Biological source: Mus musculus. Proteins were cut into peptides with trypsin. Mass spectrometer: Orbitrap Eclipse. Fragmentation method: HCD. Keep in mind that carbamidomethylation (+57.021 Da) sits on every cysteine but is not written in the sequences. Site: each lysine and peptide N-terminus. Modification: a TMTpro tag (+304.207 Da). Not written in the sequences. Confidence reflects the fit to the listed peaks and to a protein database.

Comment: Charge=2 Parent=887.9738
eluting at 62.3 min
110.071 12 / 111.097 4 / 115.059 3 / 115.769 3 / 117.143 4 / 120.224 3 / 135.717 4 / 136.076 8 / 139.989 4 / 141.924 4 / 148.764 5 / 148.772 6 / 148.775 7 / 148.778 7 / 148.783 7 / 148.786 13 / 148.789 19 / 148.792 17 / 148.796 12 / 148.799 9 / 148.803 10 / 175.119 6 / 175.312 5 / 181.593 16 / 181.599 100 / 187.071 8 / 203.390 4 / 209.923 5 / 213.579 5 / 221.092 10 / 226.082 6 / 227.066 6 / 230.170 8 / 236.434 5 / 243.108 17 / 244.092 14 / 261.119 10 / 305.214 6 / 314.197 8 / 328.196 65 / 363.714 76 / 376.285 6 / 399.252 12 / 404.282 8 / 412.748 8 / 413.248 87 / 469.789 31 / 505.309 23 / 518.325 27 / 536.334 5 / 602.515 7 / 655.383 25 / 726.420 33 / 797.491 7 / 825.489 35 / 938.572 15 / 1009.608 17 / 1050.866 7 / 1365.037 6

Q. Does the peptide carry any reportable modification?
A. Negative.

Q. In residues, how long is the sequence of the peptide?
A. 14 residues.

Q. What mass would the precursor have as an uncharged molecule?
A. Computed: 1773.933 Da. Method: (m/z − 1.00728) × 2.

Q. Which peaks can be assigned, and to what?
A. y2+ +QN 261.12, b1+ +V 404.28, b2+ +N 518.33, b3+ +H 655.38, b4+ +A 726.42, b5+ +V 825.49, b6+ +L 938.57, b7+ +A 1009.61, b7++ 505.31, y2-H2O+ 243.11, y2-NH3+ 244.09, a1+ 376.29, a5+ 797.49, immonium H 110.07, immonium Y 136.08, intact tag 305.21

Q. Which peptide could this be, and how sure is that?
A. {"VNHAVLAVGYGEQN": "almost certain"}

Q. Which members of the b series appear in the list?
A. b1, b2, b3, b4, b5, b6 and b7.

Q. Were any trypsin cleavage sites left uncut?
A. None were missed.

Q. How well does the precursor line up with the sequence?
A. The calculated value is m/z 887.9740, and the resulting error is -0.2 ppm.